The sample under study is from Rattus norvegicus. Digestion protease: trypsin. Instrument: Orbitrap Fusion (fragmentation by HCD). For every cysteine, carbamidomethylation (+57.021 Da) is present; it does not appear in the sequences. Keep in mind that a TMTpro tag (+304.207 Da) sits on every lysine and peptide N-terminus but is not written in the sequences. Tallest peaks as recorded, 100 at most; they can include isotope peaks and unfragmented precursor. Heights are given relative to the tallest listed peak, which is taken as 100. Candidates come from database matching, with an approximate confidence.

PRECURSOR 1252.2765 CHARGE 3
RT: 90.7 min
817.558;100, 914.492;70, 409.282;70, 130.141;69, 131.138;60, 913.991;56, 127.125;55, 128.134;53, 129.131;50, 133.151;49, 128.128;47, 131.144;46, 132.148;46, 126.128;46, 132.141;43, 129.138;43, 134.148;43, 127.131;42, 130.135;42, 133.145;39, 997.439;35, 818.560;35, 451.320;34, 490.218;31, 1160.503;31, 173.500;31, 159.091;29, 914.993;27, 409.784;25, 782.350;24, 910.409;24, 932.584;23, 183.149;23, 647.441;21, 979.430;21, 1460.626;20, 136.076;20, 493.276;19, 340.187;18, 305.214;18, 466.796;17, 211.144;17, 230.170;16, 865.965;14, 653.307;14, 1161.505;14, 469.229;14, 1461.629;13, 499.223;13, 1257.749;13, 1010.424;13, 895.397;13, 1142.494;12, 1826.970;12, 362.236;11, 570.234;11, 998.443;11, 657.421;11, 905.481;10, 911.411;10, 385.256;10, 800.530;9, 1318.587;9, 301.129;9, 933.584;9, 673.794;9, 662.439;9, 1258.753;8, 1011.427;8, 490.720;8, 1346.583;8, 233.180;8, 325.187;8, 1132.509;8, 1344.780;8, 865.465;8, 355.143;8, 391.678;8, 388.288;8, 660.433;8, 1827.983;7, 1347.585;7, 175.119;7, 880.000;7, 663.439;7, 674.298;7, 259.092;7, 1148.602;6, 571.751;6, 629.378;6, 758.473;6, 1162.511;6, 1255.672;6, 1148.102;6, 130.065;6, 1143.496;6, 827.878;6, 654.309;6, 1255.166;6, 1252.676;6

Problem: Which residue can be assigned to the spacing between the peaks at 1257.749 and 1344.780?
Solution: The distance between the peaks is 87.031, which fits the residue mass of serine (S), 87.032.

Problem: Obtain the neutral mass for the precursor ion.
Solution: That works out to 3753.808 Da: (m/z − 1.00728) × 3.

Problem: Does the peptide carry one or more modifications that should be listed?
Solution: No, nothing to report.

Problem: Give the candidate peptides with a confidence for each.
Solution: GMCEQSYWNPLEEPPCQSPLDDPLRK (99%)

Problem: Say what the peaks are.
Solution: 126.128 is reporter, 127.125 is reporter, 127.131 is reporter, 128.128 is reporter, 128.134 is reporter, 129.131 is reporter, 129.138 is reporter, 130.135 is reporter, 130.141 is reporter, 131.138 is reporter, 131.144 is reporter, 132.141 is reporter, 132.148 is reporter, 133.145 is reporter, 133.151 is reporter, 134.148 is reporter, 136.076 is Imm-Y, 159.091 is Imm-W, 183.149 is int(PL-CO), 211.144 is int(PL), 259.092 is int(EE), 301.129 is int(WN), 305.214 is intact tag, 325.187 is int(NPL), 340.187 is int(PLE), 355.143 is int(PPC), 362.236 is b1, 409.282 is y4^2+, 409.784 is y4^2+ isotope, 451.320 is y1, 466.796 is y5^2+, 469.229 is int(PLEE), 493.276 is b2, 570.234 is int(PPCQS), 629.378 is y8^2+, 653.307 is b3, 654.309 is b3 isotope, 782.350 is b4, 800.530 is y4-NH3, 817.558 is y4, 818.560 is y4 isotope, 865.465 is y12^2+, 865.965 is y12^2+ isotope, 905.481 is y13-NH3^2+, 910.409 is b5, 911.411 is b5 isotope, 913.991 is y13^2+, 914.492 is y13^2+ isotope, 914.993 is y13^2+ 2nd isotope, 932.584 is y5, 933.584 is y5 isotope, 979.430 is b6-H2O, 997.439 is b6, 998.443 is b6 isotope, 1132.509 is a7, 1142.494 is b7-H2O, 1143.496 is b7-H2O isotope, 1148.102 is y17^2+, 1148.602 is y17^2+ isotope, 1160.503 is b7, 1161.505 is b7 isotope, 1162.511 is b7 2nd isotope, 1257.749 is y8, 1258.753 is y8 isotope, 1318.587 is a8, 1344.780 is y9, 1346.583 is b8, 1347.585 is b8 isotope, 1460.626 is b9, 1461.629 is b9 isotope, 1826.970 is y13, 1827.983 is y13 isotope